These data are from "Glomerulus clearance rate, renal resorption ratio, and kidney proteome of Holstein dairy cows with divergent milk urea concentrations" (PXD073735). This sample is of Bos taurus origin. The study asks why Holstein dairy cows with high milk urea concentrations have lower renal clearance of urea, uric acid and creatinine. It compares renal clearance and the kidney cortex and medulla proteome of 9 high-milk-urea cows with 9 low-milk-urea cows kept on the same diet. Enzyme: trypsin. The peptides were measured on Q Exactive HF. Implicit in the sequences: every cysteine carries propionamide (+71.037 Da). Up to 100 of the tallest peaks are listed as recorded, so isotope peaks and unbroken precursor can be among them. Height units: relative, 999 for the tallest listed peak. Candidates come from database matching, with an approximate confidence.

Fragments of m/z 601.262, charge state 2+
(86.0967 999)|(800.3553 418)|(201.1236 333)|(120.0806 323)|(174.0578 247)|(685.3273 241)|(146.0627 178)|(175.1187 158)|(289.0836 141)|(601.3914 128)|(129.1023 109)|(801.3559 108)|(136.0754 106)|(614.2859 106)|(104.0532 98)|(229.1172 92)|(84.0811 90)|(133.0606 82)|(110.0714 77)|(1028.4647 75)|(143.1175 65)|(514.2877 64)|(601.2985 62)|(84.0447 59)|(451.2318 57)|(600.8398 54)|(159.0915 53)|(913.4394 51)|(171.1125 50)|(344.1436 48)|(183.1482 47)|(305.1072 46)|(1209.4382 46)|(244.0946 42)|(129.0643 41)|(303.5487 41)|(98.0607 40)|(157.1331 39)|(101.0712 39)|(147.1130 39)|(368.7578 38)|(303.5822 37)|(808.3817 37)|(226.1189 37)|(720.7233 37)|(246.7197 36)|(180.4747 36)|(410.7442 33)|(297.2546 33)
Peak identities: immonium E-H2O (84.0447), immonium L/I (86.0967), immonium M (104.0532), immonium F (120.0806), immonium Y (136.0754), a1 (146.0627), b1 (174.0578), y1 (175.1187), internal-DI-CO (201.1236), internal-DI (229.1172), b2 (289.0836), internal-DID (344.1436), y3 (451.2318), y4 (614.2859), y5 (685.3273), y6 (800.3553), y6 M+1 (801.3559), y7 (913.4394), y8 (1028.4647)
Peptide: [+42.0106]-MDIDAYFER, almost certain
Calculated monoisotopic mass: 1200.5121 Da; Bond coverage: 7 of 8; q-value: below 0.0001; Source protein: Arylamine N-acetyltransferase 1 (NAT1, Q1JPA6); Residues whose order the peaks leave open: F7-E8